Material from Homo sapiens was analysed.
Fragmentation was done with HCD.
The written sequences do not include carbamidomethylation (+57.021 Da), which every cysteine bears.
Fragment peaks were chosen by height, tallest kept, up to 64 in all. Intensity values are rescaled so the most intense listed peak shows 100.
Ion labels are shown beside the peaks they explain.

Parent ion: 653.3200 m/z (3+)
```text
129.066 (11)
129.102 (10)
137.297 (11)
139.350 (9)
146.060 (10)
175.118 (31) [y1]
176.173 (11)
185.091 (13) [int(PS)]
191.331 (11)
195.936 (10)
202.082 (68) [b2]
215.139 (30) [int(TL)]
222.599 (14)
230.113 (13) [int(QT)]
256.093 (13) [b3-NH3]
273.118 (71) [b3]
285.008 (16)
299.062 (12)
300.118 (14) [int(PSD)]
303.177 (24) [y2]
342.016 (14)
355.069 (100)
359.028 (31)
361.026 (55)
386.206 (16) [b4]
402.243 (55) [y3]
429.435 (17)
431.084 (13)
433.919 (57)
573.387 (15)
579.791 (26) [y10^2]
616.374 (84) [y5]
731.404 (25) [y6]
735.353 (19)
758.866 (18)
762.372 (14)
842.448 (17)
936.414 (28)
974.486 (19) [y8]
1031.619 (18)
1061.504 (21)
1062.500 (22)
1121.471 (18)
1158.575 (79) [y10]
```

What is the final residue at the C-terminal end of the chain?
Arginine (R)

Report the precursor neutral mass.
Neutral mass: 1956.938 Da; formula: (m/z − 1.00728) × 3.

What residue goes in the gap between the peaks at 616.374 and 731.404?
The gap amounts to 115.030; the matching residue is aspartate (D) at residue mass 115.027.

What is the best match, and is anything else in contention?
NSALGQTQPSDQDTLVQR (99%)

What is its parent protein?
PDZ and LIM domain protein 5 (PDLIM5, Q96HC4), residues 390 to 407.